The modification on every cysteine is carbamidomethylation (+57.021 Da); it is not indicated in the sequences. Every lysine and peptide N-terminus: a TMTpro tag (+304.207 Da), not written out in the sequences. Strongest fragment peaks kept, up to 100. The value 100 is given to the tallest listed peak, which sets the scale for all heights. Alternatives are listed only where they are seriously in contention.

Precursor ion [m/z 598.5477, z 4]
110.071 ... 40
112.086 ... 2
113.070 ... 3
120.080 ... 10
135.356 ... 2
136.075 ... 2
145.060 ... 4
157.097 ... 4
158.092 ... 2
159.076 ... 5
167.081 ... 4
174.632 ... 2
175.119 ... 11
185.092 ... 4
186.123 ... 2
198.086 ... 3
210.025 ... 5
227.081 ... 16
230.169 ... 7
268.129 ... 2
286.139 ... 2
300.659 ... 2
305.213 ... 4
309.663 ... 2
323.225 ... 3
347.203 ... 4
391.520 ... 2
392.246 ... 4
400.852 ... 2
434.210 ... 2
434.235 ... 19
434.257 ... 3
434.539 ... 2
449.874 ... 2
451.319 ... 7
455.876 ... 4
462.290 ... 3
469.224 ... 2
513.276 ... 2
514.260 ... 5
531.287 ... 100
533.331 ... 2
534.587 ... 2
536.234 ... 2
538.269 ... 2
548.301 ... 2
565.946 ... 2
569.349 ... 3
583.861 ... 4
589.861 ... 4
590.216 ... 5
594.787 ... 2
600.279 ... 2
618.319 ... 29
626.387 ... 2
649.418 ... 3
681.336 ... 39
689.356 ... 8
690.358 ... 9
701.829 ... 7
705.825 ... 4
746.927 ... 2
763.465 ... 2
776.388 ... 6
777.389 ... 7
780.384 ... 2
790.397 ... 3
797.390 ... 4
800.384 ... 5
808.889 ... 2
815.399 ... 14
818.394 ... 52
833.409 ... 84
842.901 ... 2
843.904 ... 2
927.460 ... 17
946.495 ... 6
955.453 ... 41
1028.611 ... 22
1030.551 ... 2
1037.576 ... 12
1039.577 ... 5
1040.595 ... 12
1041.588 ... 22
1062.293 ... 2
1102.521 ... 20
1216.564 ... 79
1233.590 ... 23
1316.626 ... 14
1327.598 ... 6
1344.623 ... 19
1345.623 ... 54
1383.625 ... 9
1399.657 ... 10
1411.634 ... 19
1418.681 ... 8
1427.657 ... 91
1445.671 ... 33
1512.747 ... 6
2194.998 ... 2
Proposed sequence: SSSDHHFNQTIGSASPSTAR - almost certain, 99%
PTMs: only the fixed ones | Molecular formula: C93[13C]7H156N30[15N]2O36 | Precursor mass error: +3.4 ppm | Explained intensity: 70% | Bonds covered: 16 of 19 | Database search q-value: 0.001 | Protein match: Desmoglein-1 (DSG1, Q02413) | Protein positions: 1017-1036 | Residues whose order the peaks leave open: S2-D4, T18-A19
Interpreted peaks: 110.071 (Imm-H), 112.086 (Imm-R-NH3), 120.080 (Imm-F), 145.060 (GS internal), 157.097 (SP-CO internal), 158.092 (y1-NH3+), 159.076 (SA internal), 167.081 (SP-H2O internal), 175.119 (y1+), 185.092 (SP internal), 268.129 (PST-H2O internal), 286.139 (PST internal), 300.659 (y6-H2O++), 305.213 (cleaved tag), 309.663 (y6++), 347.203 (y3+), 392.246 (b1+), 434.235 (y4+), 469.224 (b6-H2O++), 513.276 (y5-H2O+), 514.260 (y5-NH3+), 531.287 (y5+), 536.234 (HHFN internal), 548.301 (b3-H2O+), 618.319 (y6+), 681.336 (b4+), 689.356 (y7+), 776.388 (y8+), 790.397 (a5+), 800.384 (b5-H2O+), 815.399 (y9-H2O+), 818.394 (b5+), 833.409 (y9+), 842.901 (b13-H2O++), 927.460 (a6+), 946.495 (y10+), 955.453 (b6+), 1102.521 (b7+), 1216.564 (b8+), 1316.626 (a9+), 1327.598 (b9-NH3+), 1344.623 (b9+), 1427.657 (b10-H2O+), 1445.671 (b10+)

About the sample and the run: Organism of origin: Rattus norvegicus. Conditions of this sample: material: primary neurons. Protease for the digest: trypsin. Spectra from Orbitrap Exploris 480. The software merged each recognised isotope cluster into one peak at charge 1.